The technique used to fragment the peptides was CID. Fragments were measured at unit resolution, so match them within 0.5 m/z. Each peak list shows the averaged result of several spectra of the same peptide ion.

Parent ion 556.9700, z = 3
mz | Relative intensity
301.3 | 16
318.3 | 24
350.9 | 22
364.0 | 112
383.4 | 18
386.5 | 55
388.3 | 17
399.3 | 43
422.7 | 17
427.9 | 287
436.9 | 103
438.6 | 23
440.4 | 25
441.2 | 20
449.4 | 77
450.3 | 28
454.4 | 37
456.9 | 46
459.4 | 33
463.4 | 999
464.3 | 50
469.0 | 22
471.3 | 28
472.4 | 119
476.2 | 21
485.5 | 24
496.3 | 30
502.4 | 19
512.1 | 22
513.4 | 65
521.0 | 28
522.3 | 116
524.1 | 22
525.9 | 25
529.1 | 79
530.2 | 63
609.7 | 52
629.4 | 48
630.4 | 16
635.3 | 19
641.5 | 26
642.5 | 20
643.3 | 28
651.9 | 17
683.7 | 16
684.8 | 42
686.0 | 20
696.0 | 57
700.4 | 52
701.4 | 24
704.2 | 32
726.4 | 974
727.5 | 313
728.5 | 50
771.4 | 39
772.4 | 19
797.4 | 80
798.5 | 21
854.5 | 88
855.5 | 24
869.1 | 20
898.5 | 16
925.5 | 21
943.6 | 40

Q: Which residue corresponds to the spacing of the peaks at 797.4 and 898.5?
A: gap=101.1; residue=threonine (T); residue mass=101.0

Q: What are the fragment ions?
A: 459.4 -> y5 | 726.4 -> y8 | 364.0 -> y8²⁺ | 797.4 -> y9 | 399.3 -> y9²⁺ | 898.5 -> y10 | 485.5 -> y11²⁺ | 700.4 -> b7 | 771.4 -> b8 | 436.9 -> b9²⁺ | 943.6 -> b10 | 472.4 -> b10²⁺ | 854.5 -> b9-H2O | 427.9 -> b9-H2O²⁺ | 463.4 -> b10-H2O²⁺ | 701.4 -> b7 13C | 727.5 -> y8 13C | 772.4 -> b8 13C | 798.5 -> y9 13C | 855.5 -> b9-H2O 13C

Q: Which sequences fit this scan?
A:
1. PYTAPVAATAPVAASGPK, high

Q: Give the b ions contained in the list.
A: b7, b8, b9 and b10.

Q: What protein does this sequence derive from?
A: PTS system fructose-specific EIIB'BC component (fruA, P20966), residues 87 to 104.

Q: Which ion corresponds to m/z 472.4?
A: m/z 472.4 represents b10²⁺, namely the first 10 residues (PYTAPVAATA), charge 2+.